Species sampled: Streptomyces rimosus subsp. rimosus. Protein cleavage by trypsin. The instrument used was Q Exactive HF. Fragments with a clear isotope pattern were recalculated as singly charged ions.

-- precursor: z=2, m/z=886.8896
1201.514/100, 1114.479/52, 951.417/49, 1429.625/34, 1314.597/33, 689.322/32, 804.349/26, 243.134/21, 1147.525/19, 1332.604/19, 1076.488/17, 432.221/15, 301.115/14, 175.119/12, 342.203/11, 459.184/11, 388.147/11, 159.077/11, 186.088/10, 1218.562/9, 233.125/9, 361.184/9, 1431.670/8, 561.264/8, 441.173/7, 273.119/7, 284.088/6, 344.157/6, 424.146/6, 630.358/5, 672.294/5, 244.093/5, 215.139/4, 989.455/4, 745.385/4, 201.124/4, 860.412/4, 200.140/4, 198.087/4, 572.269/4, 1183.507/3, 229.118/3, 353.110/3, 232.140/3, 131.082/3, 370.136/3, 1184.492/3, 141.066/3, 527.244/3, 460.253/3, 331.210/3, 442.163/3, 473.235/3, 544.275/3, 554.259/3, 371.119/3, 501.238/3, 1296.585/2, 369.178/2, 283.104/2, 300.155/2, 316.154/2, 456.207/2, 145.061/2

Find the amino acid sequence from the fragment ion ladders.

Precursor (2+) at m/z 886.8896: neutral mass 1771.765 Da.

Series: y; read from: C-terminus; start: water plus a proton (19.018):
y1 175.119: +156.101 = R
y? 361.184: +186.065 = a gap that fits W, or A + D, or E + G (order open)
y? 432.221: +71.037 = A
y? 561.264: +129.043 = E
y? 689.322: +128.058 = Q
y? 804.349: +115.027 = D
y? 951.417: +147.068 = F
y? 1114.479: +163.062 = Y
y? 1201.514: +87.035 = S
y? 1314.597: +113.083 = L/I
y? 1429.625: +115.028 = D
Subtracting the last y ion from MH+: 343.15 = a stretch of undetermined residues

b-ion ladder, read starting at the N-terminus, from a single proton (1.007):
b2 159.077: +158.070 = a gap that fits A + S, or G + T (order open)
b4 344.157: +185.080 = a gap that fits A + N, or G + Q (order open)
b5 459.184: +115.027 = D
b6 572.269: +113.085 = L/I

So far the sequence reads {158.070}{185.080}DLSYFDQEA{186.065}R, with masses in place of the unread parts. L = Leu or Ile.

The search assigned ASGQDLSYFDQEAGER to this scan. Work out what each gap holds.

The gap of 158.070 is AS, calculated 158.069.
The gap of 185.080 is GQ, calculated 185.080.
The gap of 186.065 is GE, calculated 186.064.
Peptide mass: 1771.765 Da (calculated).

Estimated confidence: almost certain
Assignments: 175.119 (y1); 361.184 (y3); 432.221 (y4); 561.264 (y5); 689.322 (y6); 804.349 (y7); 951.417 (y8); 1114.479 (y9); 1201.514 (y10); 1314.597 (y11); 1429.625 (y12); 159.077 (b2); 344.157 (b4); 459.184 (b5); 572.269 (b6); 672.294 (y6-NH3); 1183.507 (y10-H2O); 1184.492 (y10-NH3); 1296.585 (y11-H2O); 141.066 (b2-H2O); 198.087 (b3-H2O); 441.173 (b5-H2O); 554.259 (b6-H2O); 131.082 (a2); 544.275 (a6); 145.061 (internal-SG); 186.088 (internal-GQ); 201.124 (internal-LS); 229.118 (internal-DL); 244.093 (internal-QD); 273.119 (internal-SGQ); 301.115 (internal-GQD); 388.147 (internal-SGQD)